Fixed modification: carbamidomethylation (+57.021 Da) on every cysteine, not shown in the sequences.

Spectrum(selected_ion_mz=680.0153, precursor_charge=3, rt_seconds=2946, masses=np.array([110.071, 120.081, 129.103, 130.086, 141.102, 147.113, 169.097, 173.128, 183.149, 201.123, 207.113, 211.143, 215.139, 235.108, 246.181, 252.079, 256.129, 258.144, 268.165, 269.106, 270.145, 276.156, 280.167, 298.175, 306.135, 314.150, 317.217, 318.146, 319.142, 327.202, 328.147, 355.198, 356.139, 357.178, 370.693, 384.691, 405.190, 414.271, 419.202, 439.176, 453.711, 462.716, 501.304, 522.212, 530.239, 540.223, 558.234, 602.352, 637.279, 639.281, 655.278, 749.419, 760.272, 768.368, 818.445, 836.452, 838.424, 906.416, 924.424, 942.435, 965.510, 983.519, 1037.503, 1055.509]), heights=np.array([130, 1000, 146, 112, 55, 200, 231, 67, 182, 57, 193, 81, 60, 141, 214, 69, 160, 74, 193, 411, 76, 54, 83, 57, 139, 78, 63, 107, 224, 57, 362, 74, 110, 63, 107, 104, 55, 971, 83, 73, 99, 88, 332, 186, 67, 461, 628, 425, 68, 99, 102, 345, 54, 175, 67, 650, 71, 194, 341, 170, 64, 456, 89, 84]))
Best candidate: MHSTTPISSLFSFTSPAVK
Certainty: 0.99
Modified residues: none; Formula: C92H144N22O28S; Precursor mass error: -0.0 ppm; Explained intensity: 86%; Order not fixed by the main ion series: M1-H2
Identified fragments:
m/z 110.071: imm H
m/z 120.081: imm F
m/z 129.103: y1-H2O
m/z 130.086: y1-NH3
m/z 141.102: int. PA-CO
m/z 147.113: y1
m/z 169.097: int. PA
m/z 173.128: int. IS-CO
m/z 183.149: int. PI-CO
m/z 201.123: int. IS
m/z 207.113: int. FS-CO
m/z 211.143: int. PI
m/z 235.108: int. FS
m/z 246.181: y2
m/z 256.129: int. SPA
m/z 268.165: int. PAV
m/z 269.106: b2
m/z 280.167: int. PIS-H2O
m/z 298.175: int. PIS
m/z 317.217: y3
m/z 319.142: b6-H2O 2+
m/z 328.147: b6 2+
m/z 355.198: int. SPAV
m/z 356.139: b3
m/z 357.178: int. TSPA
m/z 384.691: b7 2+
m/z 414.271: y4
m/z 419.202: b8-H2O 2+
m/z 439.176: b4-H2O
m/z 462.716: b9-H2O 2+
m/z 501.304: y5
m/z 530.239: a5
m/z 540.223: b5-H2O
m/z 558.234: b5
m/z 602.352: y6
m/z 637.279: b6-H2O
m/z 749.419: y7
m/z 768.368: b7
m/z 818.445: y8-H2O
m/z 836.452: y8
m/z 924.424: b9-H2O
m/z 942.435: b9
m/z 965.510: y9-H2O
m/z 983.519: y9
m/z 1037.503: b10-H2O
m/z 1055.509: b10

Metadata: Recorded for this sample: run type: standard. The spectra were recorded with HCD fragmentation. No biological sample was used; the peptides were synthesised.